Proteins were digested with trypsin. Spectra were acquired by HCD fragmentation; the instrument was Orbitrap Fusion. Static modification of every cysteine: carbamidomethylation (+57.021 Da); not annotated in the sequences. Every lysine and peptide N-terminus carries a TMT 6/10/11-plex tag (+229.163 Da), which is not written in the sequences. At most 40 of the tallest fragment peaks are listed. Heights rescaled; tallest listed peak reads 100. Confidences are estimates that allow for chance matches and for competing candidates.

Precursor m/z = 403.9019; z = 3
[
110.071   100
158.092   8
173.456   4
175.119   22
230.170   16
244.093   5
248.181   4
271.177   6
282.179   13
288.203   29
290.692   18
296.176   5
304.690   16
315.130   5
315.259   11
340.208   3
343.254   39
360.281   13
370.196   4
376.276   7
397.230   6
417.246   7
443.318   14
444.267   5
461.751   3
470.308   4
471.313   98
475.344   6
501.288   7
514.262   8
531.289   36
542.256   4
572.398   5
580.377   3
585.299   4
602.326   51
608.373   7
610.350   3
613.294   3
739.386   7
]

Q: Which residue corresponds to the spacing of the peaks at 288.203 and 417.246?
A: Subtraction gives 129.043, which matches the residue mass of glutamate (E) (129.043).

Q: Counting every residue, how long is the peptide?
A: The peptide has 8 residues.

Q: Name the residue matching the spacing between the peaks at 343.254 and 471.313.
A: Here the gap is 128.059, a match for glutamine (Q) with its residue mass of 128.059.

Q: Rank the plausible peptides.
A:
- LQHANELR | very strong, 99%

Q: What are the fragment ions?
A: 175.119 -> y_1, 288.203 -> y_2, 417.246 -> y_3, 531.289 -> y_4, 602.326 -> y_5, 739.386 -> y_6, 370.196 -> y_6²⁺, 343.254 -> b_1, 471.313 -> b_2, 608.373 -> b_3, 304.690 -> b_3²⁺, 340.208 -> b_4²⁺, 397.230 -> b_5²⁺, 461.751 -> b_6²⁺, 158.092 -> y_1-NH3, 271.177 -> y_2-NH3, 514.262 -> y_4-NH3, 585.299 -> y_5-NH3, 296.176 -> b_3-NH3²⁺, 315.259 -> a_1, 443.318 -> a_2, 580.377 -> a_3, 244.093 -> internal NE, 315.130 -> internal ANE, 110.071 -> immonium H, 230.170 -> whole tag